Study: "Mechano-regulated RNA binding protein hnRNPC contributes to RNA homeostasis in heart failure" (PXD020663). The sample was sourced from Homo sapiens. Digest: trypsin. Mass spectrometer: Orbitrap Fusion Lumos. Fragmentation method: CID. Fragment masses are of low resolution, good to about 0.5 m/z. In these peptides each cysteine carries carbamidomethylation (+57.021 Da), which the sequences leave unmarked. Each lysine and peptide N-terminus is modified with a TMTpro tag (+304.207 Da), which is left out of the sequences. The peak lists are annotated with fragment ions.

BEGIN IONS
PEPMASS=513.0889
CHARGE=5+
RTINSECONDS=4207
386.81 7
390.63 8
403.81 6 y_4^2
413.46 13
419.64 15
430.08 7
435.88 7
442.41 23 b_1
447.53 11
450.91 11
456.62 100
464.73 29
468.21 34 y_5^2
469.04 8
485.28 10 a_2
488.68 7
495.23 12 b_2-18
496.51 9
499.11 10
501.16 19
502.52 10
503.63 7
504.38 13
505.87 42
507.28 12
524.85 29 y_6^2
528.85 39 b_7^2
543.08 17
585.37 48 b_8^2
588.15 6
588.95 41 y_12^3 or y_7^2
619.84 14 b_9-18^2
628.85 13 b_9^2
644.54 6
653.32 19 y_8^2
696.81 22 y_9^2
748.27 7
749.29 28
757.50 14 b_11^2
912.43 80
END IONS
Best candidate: HATALEELSEQLEQAKR - 99%
Matched intensity: 40%; Backbone bonds with an ion: 7 of 16; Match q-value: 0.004; Source protein: Myosin-10 (MYH10, P35580); Protein's organism: Homo sapiens